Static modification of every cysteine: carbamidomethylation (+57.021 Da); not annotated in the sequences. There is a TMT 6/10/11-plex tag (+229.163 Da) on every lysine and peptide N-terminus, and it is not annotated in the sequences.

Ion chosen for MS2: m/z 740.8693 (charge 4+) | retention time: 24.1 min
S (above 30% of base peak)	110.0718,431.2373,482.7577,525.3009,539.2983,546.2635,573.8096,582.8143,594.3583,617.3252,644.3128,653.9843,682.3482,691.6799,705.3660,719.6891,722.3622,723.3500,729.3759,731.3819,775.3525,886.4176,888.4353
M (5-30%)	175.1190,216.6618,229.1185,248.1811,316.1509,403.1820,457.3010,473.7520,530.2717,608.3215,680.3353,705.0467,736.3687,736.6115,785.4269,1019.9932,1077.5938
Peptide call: EPELSHSGSERPEHTGLLMGGPSGGGR (prob. 90%)
Molecular formula: C120[13C]4H199N38[15N]O43S
Precursor error: +2.4 ppm
Matched intensity: 34%
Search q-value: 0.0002
Precursor neutral mass: 2959.448 Da
Explained peaks:
  175.1190 y1
  530.2717 y6
  644.3128 y8
  775.3525 y9
  888.4353 y10
  1019.9932 y21++
  680.3353 y21+++
  785.4269 b5
  653.9843 b16+++
  691.6799 b17+++
  729.3759 b18+++
  736.3687 parent-H2O++++
  736.6115 parent-NH3++++
  110.0718 immonium H

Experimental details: The sample comes from Rattus norvegicus. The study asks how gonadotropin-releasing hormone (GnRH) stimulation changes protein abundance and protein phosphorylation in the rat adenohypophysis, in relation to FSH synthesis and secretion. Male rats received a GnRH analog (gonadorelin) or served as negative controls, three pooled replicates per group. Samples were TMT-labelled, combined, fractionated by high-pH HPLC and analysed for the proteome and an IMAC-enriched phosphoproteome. Recorded for this sample: material: adenohypophysis; multiplexed conditions: negative control and GnRH (gonadorelin) treated. The sample was digested using trypsin. Fragmentation by HCD; spectra measured on Q Exactive HF.